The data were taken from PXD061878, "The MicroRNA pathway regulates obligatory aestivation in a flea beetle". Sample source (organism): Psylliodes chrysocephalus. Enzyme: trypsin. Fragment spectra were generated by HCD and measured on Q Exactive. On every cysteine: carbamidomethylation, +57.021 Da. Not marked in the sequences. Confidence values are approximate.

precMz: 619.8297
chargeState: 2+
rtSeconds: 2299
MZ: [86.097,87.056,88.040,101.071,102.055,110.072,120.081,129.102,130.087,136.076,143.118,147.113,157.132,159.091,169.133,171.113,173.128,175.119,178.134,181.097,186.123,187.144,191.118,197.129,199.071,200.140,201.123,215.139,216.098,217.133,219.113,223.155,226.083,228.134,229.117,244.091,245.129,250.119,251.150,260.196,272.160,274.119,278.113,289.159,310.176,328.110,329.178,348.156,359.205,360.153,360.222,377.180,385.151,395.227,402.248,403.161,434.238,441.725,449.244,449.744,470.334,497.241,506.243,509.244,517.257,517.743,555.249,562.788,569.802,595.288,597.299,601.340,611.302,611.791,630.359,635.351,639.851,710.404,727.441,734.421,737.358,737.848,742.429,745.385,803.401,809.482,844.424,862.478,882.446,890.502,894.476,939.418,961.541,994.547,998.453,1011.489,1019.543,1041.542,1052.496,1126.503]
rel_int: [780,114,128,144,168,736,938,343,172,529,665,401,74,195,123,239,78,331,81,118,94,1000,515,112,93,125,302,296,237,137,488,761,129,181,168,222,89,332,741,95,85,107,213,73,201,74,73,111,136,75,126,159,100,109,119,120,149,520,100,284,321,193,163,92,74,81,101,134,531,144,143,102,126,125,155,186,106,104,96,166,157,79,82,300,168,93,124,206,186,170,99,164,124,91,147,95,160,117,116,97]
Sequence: NYVQVYIPSR
Estimated confidence: 99%
Could also be: n/a
PTMs: none
Calculated mass: 1237.6455 Da
Explained intensity: 16%
Backbone bonds with an ion: 6 of 9
Protein: 1,4-alpha-glucan branching enzyme (PSYICH_LOCUS12677, A0A9P0GJT3)
Position in protein: 675-684
Protein's organism: Psylliodes chrysocephalus
Residues the ladder does not order: N1-Y2, Y6-I7, P8-S9
Peak identities: 86.097 (immonium L/I) | 87.056 (a1) | 101.071 (immonium Q) | 136.076 (immonium Y) | 175.119 (y1) | 250.119 (a2) | 278.113 (b2) | 359.205 (y3) | 360.153 (b3-NH3) | 377.180 (b3) | 635.351 (y5) | 734.421 (y6) | 862.478 (y7) | 961.541 (y8)